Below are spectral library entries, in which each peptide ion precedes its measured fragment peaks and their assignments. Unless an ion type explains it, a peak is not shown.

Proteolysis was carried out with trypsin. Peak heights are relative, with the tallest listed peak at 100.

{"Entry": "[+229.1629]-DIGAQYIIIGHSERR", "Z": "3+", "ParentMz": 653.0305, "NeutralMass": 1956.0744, "mz_values": [110.071, 112.087, 136.075, 158.092, 175.119, 195.087, 230.170, 331.219, 345.196, 427.732, 458.280, 515.302, 558.342, 586.338, 647.354, 686.400, 714.396, 724.346, 741.372, 806.949, 837.432, 849.463, 854.457, 877.459, 950.515, 990.542, 1103.626], "intensity_values": [90, 13, 95, 9, 68, 7, 71, 13, 16, 7, 11, 25, 10, 32, 7, 9, 100, 18, 13, 18, 17, 9, 7, 66, 10, 25, 10], "ion": ["imm. H", "imm. R-NH3", "imm. Y", "y1-NH3", "y1", "int. GH", "intact tag", "y2", "b1", "y7(2+)", "b2", "b3", "a4", "b4", "precursor-NH3(3+)", "a5", "b5", "y6-NH3", "y6", "y14(2+)", "y7-NH3", "a6", "y7", "b6", "y8-NH3", "b7", "b8"]}
Conf.: firm

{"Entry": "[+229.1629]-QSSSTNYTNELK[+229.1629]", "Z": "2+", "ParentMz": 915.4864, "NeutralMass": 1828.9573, "mz_values": [136.076, 230.170, 244.092, 330.233, 358.228, 376.275, 417.265, 445.259, 489.359, 504.298, 532.293, 591.326, 601.313, 618.400, 619.324, 692.376, 702.359, 715.413, 720.372, 732.445, 806.417, 833.484, 834.413, 906.476, 906.975, 969.483, 996.555, 997.471, 1110.602, 1212.567, 1341.606, 1455.699], "intensity_values": [6, 100, 4, 23, 37, 48, 9, 16, 28, 4, 16, 7, 6, 9, 12, 5, 4, 4, 10, 13, 7, 15, 25, 4, 7, 7, 4, 7, 5, 6, 8, 5], "ion": ["imm. Y", "intact tag", "int. NE", "a1", "b1", "y1", "a2", "b2", "y2", "a3", "b3", "a4", "b4-H2O", "y3", "b4", "a5", "b5-H2O", "y4-NH3", "b5", "y4", "a6", "y5", "b6", "precursor-H2O(2+)", "precursor-NH3(2+)", "a7", "y6", "b7", "y7", "b9", "b10", "y11-NH3"]}
Conf.: firm

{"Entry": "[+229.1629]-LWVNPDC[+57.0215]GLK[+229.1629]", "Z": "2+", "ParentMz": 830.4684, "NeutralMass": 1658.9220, "mz_values": [159.091, 230.170, 315.259, 343.253, 376.275, 430.137, 489.358, 501.338, 529.332, 546.380, 600.406, 628.399, 689.388, 706.410, 714.448, 742.443, 804.415, 821.437, 821.950, 918.490, 954.522, 1015.503, 1032.530, 1131.594, 1317.683], "intensity_values": [4, 100, 37, 74, 40, 2, 8, 14, 55, 13, 8, 24, 2, 35, 6, 26, 2, 6, 4, 34, 5, 4, 13, 5, 7], "ion": ["imm. W", "intact tag", "a1", "b1", "y1", "int. PDC[+57.0215]G", "y2", "a2", "b2", "y3", "a3", "b3", "y4-NH3", "y4", "a4", "b4", "y5-NH3", "y5", "precursor-NH3(2+)", "y6", "b6", "y7-NH3", "y7", "y8", "y9"]}
Conf.: firm

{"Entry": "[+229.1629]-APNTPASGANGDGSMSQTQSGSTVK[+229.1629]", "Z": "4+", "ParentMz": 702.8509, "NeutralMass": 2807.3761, "mz_values": [141.102, 145.061, 169.097, 198.087, 212.103, 216.098, 230.113, 230.170, 238.119, 256.129, 273.212, 295.139, 299.134, 301.207, 313.150, 317.145, 376.275, 475.344, 512.303, 576.391, 585.355, 595.340, 613.350, 663.423, 720.445, 753.446, 781.439, 789.466, 807.477, 868.471, 918.511, 925.493, 935.537, 996.530, 1036.582], "intensity_values": [5, 7, 8, 6, 7, 12, 8, 30, 11, 6, 7, 7, 6, 35, 5, 5, 100, 43, 33, 27, 20, 21, 95, 18, 36, 9, 23, 7, 39, 10, 5, 8, 8, 7, 7], "ion": ["int. PA-CO", "int. SG", "int. PA", "int. NT-H2O", "int. PN", "int. NT", "int. QT", "intact tag", "int. PAS-H2O", "int. PAS", "a1", "int. PNT-H2O", "int. SQT-H2O", "b1", "int. PNT", "int. SQT", "y1", "y2", "b3", "y3", "a4", "b4-H2O", "b4", "y4", "y5", "a6", "b6", "y6-H2O", "y6", "b7", "y7-NH3", "b8", "y7", "b9", "y8"]}
Conf.: firm

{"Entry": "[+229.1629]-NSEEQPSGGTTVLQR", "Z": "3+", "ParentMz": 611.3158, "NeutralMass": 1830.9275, "mz_values": [157.097, 158.092, 167.081, 175.119, 185.092, 230.170, 299.135, 303.177, 344.212, 399.233, 413.233, 416.260, 431.244, 515.330, 532.291, 560.286, 616.378, 661.333, 689.328, 717.422, 774.446, 789.392, 817.387, 831.466, 900.484, 918.497, 997.538, 1015.550], "intensity_values": [20, 10, 14, 50, 17, 42, 9, 8, 32, 7, 10, 21, 34, 17, 20, 100, 18, 23, 74, 9, 17, 19, 52, 53, 8, 41, 11, 36], "ion": ["int. PS-CO", "y1-NH3", "int. PS-H2O", "y1", "int. PS", "intact tag", "int. PSGG", "y2", "b1", "y3-NH3", "b2-H2O", "y3", "b2", "y4", "a3", "b3", "y5", "a4", "b4", "y6", "y7", "a5", "b5", "y8", "y9-H2O", "y9", "y10-H2O", "y10"]}
Conf.: firm